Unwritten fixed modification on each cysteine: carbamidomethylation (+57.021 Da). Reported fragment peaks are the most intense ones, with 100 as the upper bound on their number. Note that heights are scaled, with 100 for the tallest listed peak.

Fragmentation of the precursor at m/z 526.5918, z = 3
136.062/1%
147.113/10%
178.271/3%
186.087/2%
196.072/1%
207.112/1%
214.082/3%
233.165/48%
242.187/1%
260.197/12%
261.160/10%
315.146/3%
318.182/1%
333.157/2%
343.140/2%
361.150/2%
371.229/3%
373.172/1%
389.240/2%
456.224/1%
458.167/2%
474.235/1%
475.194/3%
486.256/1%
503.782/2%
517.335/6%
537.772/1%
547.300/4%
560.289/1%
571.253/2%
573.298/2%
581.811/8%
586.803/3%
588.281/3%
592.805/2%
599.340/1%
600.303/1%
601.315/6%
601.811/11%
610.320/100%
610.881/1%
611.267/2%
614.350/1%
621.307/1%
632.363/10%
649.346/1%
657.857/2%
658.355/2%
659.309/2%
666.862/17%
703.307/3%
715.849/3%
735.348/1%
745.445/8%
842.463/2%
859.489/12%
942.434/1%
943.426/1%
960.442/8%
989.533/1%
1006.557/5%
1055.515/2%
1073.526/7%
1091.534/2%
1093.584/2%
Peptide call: FLGS[Phospho]SFNIDKELK
Posterior probability: 98%
Runners-up: none found
PTMs: phosphorylation on S4
Chemical formula: C69H109N16O24P
Calculated monoisotopic mass: 1576.7538 Da
Precursor error: -0.2 ppm
Explained intensity: 75%
Backbone bonds with an ion: 12 of 12
Measured neutral mass: 1576.754 Da
Residues the ladder does not order: none
Peak labels: y11-H3PO4^2 (610.32), a2 (233.17), y12-H3PO4^2 (666.86), y2 (260.20), y7 (859.49), y5 (632.36), b2 (261.16), y1 (147.11), y6 (745.45), y10-H3PO4^2 (581.81), y4 (517.34), y8 (1006.56), y9^2 (547.30), y12^2 (715.85), y3-H2O (371.23), y3 (389.24), y11^2 (659.31), y8^2 (503.78), y9 (1093.58), y7-NH3 (842.46), b5-H3PO4 (474.24), int(IDKE) (486.26), b7-H3PO4 (735.35), y5-H2O (614.35), b3 (318.18), y8-NH3 (989.53), b6-H3PO4 (621.31), int(DKE) (373.17), y2-H2O (242.19)

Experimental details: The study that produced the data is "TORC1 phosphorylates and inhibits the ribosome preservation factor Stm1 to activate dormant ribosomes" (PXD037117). The study covers Saccharomyces cerevisiae and Homo sapiens. Sample details: extract: phosphopeptides (Fe(III)-IMAC enrichment). The mass spectrometer used for acquisition was Orbitrap Fusion Lumos.